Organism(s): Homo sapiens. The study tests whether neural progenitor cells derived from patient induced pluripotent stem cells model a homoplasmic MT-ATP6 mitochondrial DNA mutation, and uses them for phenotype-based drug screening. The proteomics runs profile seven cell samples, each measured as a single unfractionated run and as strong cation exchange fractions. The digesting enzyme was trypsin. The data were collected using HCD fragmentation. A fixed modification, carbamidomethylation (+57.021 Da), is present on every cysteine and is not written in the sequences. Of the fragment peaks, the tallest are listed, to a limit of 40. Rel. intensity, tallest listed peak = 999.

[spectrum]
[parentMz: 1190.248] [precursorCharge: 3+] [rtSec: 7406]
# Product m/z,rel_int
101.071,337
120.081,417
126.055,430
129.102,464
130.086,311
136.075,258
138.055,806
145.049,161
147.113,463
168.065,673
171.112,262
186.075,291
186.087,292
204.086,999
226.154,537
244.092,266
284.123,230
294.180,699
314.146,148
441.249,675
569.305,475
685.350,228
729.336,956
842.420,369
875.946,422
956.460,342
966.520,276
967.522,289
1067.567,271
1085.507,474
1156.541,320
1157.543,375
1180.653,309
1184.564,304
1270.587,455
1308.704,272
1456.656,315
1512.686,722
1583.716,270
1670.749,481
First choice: VASDSPKPALTLQQGQEFSAGGQNAENLCQFFK selected as M+1
Probability correct: 0.90
Formula: C155H239N43O52S
Theoretical neutral mass: 3566.7100 Da
Observed mass: 3567.722 Da (M+1 peak)
Stretches of unproven order: V1-A2, S3-K7, P8-L10, Q14-E17, G21-Q23
Ions assigned: 729.34 (y5), 1512.69 (y13), 294.18 (y2), 441.25 (y3), 226.15 (PK internal), 1670.75 (y15), 569.31 (y4), 1085.51 (y8), 129.10 (y1-H2O), 147.11 (y1), 1270.59 (y10), 875.95 (b17^2), 120.08 (imm. F), 1157.54 (y9 isotope), 842.42 (y6), 956.46 (y7), 101.07 (imm. Q), 1156.54 (y9), 130.09 (y1-NH3), 1180.65 (b12), 186.09 (QG internal), 967.52 (b10 isotope), 966.52 (b10), 1308.70 (b13), 1067.57 (b11), 1583.72 (y14), 244.09 (EN internal), 171.11 (b2), 685.35 (b7), 314.15 (QQG internal)